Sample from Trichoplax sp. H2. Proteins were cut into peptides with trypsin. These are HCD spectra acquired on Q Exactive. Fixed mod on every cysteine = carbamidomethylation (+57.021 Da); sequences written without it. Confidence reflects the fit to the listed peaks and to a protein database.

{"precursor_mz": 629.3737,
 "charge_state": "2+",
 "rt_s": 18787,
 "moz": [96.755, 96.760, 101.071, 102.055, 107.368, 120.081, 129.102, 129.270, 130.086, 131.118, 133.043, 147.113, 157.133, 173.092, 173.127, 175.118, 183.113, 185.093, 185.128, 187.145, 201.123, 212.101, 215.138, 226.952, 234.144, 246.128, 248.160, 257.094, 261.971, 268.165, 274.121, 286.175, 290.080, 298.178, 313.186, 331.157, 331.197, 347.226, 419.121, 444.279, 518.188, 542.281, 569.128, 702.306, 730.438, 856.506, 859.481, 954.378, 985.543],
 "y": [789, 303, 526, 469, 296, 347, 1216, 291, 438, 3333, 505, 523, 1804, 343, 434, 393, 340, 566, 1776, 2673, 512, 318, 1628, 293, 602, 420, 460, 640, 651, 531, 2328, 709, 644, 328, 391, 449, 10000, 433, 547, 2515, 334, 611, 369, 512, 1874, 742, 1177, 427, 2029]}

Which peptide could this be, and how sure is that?
IATLEGAGVVVTK
Posterior probability: 99%

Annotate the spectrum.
[(102.055, "imm E"), (129.102, "y1-H2O"), (130.086, "y1-NH3"), (147.113, "y1"), (157.133, "a2"), (185.128, "b2"), (248.160, "y2"), (268.165, "b3-H2O"), (286.175, "b3"), (347.226, "y3"), (730.438, "y8"), (859.481, "y9")]
Probably co-isolated: ICEEVAIIPSK [z=2] - y2 234.144, b2 274.121, y3 331.197, y4 444.279, b6 702.306, y8 856.506